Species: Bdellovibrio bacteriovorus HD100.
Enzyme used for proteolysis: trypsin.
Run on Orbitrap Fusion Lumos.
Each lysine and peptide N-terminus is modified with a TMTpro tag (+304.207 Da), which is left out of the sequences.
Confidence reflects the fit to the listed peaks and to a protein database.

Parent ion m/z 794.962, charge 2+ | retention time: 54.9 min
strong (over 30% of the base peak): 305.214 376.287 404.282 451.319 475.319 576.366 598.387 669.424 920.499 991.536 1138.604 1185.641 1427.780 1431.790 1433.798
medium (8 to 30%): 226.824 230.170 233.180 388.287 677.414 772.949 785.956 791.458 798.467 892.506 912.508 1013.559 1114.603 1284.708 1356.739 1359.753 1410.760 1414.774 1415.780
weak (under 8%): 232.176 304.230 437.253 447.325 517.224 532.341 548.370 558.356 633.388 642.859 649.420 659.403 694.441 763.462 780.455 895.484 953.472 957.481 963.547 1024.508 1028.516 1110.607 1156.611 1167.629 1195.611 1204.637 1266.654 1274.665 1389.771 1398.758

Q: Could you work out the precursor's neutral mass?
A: 1587.909 Da, the result of (m/z minus 1.00728) times 2.

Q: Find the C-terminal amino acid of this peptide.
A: K, that is, lysine.

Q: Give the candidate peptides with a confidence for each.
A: VATTNEAFK (confidence 0.99)

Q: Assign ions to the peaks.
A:
305.214	intact tag
376.287	a_1
404.282	b_1
447.325	a_2
451.319	y_1
475.319	b_2
548.370	a_3
558.356	b_3-H2O
576.366	b_3
598.387	y_2
649.420	a_4
659.403	b_4-H2O
669.424	y_3
677.414	b_4
763.462	a_5
780.455	y_4-H2O
785.956	parent-H2O++
791.458	b_5
798.467	y_4
892.506	a_6
895.484	y_5-NH3
912.508	y_5
920.499	b_6
963.547	a_7
991.536	b_7
1013.559	y_6
1110.607	a_8
1114.603	y_7
1138.604	b_8
1167.629	y_8-H2O
1185.641	y_8

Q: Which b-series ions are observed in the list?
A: b1, b2, b3, b4, b5, b6, b7 and b8.

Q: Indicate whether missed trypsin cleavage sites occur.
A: Missed cleavages: none.